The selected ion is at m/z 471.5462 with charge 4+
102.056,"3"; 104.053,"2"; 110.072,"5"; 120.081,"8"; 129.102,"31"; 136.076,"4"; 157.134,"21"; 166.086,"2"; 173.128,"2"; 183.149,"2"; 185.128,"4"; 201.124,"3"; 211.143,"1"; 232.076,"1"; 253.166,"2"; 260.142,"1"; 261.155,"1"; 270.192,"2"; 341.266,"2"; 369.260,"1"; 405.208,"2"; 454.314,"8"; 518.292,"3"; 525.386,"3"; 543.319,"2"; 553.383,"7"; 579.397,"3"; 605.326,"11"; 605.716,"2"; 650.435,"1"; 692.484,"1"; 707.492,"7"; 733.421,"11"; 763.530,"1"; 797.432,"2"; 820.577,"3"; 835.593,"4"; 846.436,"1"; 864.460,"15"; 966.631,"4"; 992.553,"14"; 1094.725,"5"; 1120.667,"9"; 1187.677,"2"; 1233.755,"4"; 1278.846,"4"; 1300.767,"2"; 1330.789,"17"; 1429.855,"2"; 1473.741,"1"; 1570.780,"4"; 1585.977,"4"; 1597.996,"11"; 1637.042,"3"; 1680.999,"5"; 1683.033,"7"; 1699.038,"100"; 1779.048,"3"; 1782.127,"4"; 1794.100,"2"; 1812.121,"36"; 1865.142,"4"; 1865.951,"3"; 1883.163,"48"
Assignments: 102.056 [y1-H2O+], 104.053 [Imm-M], 157.134 [a2+], 173.128 [SI-CO internal], 183.149 [PL-CO internal], 185.128 [b2+], 201.124 [SI internal], 211.143 [PL internal], 260.142 [KM internal], 270.192 [IR internal], 369.260 [IRV internal], 405.208 [y3+], 454.314 [b4+], 518.292 [y4+], 525.386 [a5+], 553.383 [b5+], 605.326 [y5+], 650.435 [b6+], 733.421 [y6+], 864.460 [y7+], 992.553 [y8+], 1278.846 [b11+], 1330.789 [y11+], 1429.855 [y12+], 1699.038 [y14+], 1794.100 [y15-H2O+], 1812.121 [y15+], 1883.163 [parent+]
Possible identities:
- ALIRVPLKKMKSIRET - very high
Modifications: none
Formula: C84H155N25O21S
Theoretical neutral mass: 1882.1550 Da
Explained intensity: 67%
Cleavages seen: 11 of 15
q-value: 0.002
Protein match: Gastricsin (Pgc, Q9D7R7)
Position in protein: 17-32
Organism: Mus musculus

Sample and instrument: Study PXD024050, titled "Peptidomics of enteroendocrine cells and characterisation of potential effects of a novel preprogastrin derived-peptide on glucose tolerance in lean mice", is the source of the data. Origin (species): Mus musculus. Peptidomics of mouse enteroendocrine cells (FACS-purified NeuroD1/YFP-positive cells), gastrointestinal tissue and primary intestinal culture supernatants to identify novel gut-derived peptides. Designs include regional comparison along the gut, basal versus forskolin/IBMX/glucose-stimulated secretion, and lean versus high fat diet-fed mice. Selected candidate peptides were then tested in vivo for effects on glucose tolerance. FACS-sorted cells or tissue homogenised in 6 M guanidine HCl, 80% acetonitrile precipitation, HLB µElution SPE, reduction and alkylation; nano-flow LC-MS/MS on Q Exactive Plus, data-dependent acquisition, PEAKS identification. The analysis was done without digesting the sample with a protease.